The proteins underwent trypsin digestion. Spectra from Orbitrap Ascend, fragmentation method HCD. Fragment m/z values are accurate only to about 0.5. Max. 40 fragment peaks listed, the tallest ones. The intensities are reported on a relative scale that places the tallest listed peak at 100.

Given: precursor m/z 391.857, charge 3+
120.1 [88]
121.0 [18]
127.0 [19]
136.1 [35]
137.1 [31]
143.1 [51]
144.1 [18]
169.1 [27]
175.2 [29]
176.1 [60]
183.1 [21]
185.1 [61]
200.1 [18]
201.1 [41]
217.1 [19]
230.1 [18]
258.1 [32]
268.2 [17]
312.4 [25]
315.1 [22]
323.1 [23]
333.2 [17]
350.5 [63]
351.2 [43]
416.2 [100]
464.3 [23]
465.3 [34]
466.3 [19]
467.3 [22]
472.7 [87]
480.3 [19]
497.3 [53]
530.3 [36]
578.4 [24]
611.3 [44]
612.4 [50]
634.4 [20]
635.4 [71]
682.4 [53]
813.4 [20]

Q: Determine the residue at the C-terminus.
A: Arginine (R)

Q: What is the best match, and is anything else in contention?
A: GGDLMAYDR[Label:13C(6)15N(4)]R[Label:13C(6)15N(4)]
Confidence: confident
Also possible: none close

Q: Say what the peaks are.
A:
136.1  imm. Y
176.1  y2(2+)
185.1  y1
230.1  b3
315.1  y4(2+) or a4
333.2  y2-H2O
350.5  y5(2+)
351.2  y2
416.2  y6(2+)
472.7  y7(2+)
530.3  y8(2+)
813.4  y6-H2O

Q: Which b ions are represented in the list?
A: b3.

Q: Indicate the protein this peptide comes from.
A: Heterogeneous nuclear ribonucleoprotein K (HNRNPK, P61978), residues 317 to 326.

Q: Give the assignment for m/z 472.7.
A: The signal at m/z 472.7 corresponds to y7(2+), namely the last 7 residues (LMAYDRR), charge 2+.